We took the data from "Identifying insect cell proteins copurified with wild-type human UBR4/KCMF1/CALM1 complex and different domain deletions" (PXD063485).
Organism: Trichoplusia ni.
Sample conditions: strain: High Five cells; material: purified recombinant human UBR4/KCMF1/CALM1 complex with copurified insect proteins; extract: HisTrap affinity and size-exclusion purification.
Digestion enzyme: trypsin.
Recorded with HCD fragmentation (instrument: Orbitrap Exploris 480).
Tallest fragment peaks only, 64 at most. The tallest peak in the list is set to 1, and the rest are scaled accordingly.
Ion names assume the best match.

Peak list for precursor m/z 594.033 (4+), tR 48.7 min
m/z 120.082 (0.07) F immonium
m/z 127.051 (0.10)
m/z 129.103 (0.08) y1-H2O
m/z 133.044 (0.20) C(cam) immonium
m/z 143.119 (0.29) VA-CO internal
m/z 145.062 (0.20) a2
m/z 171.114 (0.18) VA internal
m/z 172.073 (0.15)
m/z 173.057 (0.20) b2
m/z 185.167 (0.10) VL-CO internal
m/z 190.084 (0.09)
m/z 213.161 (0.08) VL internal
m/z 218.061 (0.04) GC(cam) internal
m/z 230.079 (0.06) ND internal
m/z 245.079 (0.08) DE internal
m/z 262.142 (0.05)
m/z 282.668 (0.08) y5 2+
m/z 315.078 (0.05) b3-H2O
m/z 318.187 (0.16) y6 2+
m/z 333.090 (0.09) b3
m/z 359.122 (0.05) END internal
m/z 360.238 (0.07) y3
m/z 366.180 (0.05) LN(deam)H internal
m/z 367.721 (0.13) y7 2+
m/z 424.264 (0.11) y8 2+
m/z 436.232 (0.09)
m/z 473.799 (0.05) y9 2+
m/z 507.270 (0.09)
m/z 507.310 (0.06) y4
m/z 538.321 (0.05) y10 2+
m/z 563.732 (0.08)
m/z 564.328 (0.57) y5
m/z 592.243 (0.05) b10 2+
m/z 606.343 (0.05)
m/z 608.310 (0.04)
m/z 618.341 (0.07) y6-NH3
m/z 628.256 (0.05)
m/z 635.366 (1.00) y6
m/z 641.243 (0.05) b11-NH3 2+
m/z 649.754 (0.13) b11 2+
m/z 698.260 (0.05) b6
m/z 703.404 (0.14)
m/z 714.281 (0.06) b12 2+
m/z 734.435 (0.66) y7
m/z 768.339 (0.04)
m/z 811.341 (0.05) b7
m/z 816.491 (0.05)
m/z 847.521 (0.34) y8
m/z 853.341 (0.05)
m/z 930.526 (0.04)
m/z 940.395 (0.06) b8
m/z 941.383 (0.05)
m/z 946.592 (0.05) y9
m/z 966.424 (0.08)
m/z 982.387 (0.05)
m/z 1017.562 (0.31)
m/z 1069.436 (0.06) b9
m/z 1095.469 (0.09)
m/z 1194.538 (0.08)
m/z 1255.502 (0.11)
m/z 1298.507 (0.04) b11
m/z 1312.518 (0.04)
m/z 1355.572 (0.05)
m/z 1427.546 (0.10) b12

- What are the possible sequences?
  DGC(cam)LN(deam)HIEENDEVLVAGFGRK - highly likely

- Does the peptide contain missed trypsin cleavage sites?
  1, located after R20.

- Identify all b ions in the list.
  b2, b3, b6, b7, b8, b9, b10, b11 and b12.

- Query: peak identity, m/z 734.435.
  Assignment for m/z 734.435: y7, i.e. the last 7 residues (VAGFGRK), charge 1+.

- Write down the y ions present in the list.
  y3, y4, y5, y6, y7, y8, y9 and y10.